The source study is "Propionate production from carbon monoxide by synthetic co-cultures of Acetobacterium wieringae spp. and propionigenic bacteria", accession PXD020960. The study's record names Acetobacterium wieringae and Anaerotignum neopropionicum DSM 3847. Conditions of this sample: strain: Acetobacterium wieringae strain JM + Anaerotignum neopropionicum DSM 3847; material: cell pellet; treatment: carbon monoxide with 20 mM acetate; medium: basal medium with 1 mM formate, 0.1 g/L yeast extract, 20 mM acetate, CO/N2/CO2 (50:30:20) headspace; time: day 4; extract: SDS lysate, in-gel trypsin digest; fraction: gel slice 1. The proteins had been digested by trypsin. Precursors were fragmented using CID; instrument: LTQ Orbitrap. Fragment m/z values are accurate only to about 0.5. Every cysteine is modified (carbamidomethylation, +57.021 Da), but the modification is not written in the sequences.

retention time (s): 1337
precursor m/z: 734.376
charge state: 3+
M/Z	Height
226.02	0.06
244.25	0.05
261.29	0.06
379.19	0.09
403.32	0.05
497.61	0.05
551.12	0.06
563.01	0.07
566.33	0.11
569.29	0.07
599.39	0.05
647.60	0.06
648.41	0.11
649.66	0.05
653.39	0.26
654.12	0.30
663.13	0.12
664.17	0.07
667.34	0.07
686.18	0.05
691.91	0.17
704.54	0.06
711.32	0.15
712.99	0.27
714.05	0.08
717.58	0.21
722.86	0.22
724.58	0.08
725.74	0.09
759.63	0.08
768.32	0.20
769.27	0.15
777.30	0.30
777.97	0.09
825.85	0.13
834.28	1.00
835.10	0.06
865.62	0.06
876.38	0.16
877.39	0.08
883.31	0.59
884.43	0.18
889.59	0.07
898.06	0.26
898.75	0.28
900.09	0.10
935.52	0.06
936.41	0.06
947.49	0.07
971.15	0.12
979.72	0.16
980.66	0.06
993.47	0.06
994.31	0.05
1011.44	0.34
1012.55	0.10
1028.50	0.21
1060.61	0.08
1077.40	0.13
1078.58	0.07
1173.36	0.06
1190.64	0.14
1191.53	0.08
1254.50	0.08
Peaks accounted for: 566.33: y5, 667.34: y6 +T, 768.32: y7 +T, 883.31: y8 +D, 1011.44: y9 +K, 563.01: y10^2+ +I, 663.13: y12^2+ +SN, 712.99: y13^2+ +V, 834.28: y15^2+ +LE, 898.06: y16^2+ +K, 979.72: y17^2+ +Y, 653.39: y17^3+, 691.91: y18^3+ +D, 648.41: b6, 876.38: b8 +EV, 1077.40: b10 +SN, 1190.64: b11 +I, 717.58: b13^2+ +KD, 900.09: b16^2+ +TTY, 971.15: b18^2+ +AA, 993.47: y9-H2O, 226.02: b3-H2O, 777.30: b7 or y14^2+, 877.39: b8 iso1, 884.43: y8 iso1, 1012.55: y9 iso1, 1078.58: b10 iso1, 1191.53: b11 iso1
ID: AGDYKLEVSNIKDTTYAANK
Confidence: 0.99
Calculated monoisotopic mass: 2200.1012 Da; Explained intensity: 62%; Bonds covered: 15 of 19; Protein's organism: Acetobacterium wieringae; Order not fixed by the main ion series: A1-G2, S9-N10, N19-K20